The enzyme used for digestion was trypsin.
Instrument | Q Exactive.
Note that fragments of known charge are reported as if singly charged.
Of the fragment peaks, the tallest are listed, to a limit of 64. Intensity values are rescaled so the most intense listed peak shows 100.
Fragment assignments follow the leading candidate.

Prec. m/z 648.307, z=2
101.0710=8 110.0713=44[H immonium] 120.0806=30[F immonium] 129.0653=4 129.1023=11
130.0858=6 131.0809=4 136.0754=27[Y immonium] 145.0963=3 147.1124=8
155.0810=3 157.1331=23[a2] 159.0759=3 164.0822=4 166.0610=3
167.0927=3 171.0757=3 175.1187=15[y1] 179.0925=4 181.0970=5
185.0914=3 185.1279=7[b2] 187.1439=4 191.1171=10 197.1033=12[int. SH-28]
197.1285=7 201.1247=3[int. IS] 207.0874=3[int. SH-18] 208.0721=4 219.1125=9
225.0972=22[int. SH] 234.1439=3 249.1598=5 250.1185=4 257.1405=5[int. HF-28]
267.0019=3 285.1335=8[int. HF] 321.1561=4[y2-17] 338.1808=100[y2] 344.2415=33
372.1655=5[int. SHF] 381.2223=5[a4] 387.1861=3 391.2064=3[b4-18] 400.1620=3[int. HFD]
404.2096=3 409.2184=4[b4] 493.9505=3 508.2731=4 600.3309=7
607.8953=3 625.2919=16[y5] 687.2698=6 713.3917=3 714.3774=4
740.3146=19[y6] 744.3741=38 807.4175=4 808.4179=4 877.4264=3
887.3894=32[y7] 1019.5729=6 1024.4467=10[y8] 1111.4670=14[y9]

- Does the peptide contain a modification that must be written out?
  Negative.

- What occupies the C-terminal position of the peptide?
  Residue: arginine (R).

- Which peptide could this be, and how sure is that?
  AISHFDATDYR - 99%

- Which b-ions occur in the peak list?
  b2 and b4.

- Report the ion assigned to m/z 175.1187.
  Assignment for m/z 175.1187: y1, i.e. the last residue (R), charge 1+.

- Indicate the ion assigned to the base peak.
  m/z 338.1808 represents y2, namely the last 2 residues (YR), charge 1+.